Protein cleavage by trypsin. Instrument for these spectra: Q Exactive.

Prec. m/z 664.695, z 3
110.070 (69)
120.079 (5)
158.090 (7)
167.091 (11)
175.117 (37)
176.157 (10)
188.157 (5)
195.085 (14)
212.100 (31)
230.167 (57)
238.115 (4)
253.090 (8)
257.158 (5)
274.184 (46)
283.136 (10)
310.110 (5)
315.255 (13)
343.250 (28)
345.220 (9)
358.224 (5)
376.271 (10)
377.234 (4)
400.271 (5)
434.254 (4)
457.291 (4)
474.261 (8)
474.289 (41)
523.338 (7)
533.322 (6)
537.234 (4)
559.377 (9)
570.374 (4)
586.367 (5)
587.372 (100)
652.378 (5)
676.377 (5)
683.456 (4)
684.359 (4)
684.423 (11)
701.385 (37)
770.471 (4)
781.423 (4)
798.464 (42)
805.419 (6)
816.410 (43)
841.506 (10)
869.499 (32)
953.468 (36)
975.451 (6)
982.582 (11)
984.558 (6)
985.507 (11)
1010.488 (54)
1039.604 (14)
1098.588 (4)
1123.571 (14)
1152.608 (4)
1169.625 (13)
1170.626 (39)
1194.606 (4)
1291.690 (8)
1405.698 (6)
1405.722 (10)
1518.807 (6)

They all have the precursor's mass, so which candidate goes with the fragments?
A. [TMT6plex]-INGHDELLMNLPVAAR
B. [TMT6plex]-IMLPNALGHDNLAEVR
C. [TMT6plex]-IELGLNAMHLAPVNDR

Option: B; peptide: [TMT6plex]-IMLPNALGHDNLAEVR.

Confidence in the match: 99%
Fragment assignments: immonium H 110.070; y1-NH3 158.090; int. GH-CO 167.091; y1 175.117; int. GH 195.085; int. PN 212.100; whole tag 230.167; int. HD 253.090; y2-NH3 257.158; y2 274.184; int. PNA 283.136; int. GHD 310.110; a1 315.255; b1 343.250; y4 474.261; b2 474.289; a3 559.377; b3 587.372; y6-NH3 684.359; b4 684.423; y6 701.385; a5 770.471; b5 798.464; y7 816.410; a6 841.506; b6 869.499; y8 953.468; b7 982.582; y9 1010.488; b8 1039.604; y10 1123.571; y11 1194.606; b10 1291.690; y13 1405.698; b11 1405.722; b12 1518.807